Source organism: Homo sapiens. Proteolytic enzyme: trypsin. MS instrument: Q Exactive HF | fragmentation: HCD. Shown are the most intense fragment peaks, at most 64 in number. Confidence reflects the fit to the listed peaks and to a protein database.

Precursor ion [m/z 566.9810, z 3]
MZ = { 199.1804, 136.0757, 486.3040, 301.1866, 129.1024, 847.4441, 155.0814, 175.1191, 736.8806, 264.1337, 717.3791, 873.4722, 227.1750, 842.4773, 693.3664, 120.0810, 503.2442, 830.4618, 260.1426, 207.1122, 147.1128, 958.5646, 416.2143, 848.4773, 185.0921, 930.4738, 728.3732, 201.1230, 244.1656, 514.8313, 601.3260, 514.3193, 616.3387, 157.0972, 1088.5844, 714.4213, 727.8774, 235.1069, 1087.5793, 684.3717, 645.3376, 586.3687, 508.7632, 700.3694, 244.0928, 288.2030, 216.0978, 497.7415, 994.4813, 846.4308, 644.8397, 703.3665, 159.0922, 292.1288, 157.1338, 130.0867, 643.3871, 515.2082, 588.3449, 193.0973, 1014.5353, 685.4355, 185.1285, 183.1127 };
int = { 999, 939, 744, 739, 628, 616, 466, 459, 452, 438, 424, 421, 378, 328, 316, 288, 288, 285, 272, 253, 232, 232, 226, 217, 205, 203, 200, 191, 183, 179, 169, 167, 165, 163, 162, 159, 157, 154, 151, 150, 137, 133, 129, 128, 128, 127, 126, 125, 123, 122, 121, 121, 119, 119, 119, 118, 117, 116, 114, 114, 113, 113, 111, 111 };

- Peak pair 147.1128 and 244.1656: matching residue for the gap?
  The gap is 97.0528, which matches proline (P), residue mass 97.0528.

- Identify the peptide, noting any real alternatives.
  LLSPSNEKLTISN[Deamidated]GPK (secure)

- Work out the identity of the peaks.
  y1-18 129.1024; y1-17 130.0867; y1 147.1128; a2 199.1804; b2 227.1750; y2 244.1656; y3 301.1866; y4 416.2143; y5 503.2442; y11^2 601.3260; y12^2 644.8397; y12^2+i 645.3376; y13^2 693.3664; y7 717.3791; y14-18^2 727.8774; y14-17^2 728.3732; y14^2 736.8806; y8 830.4618; y9 958.5646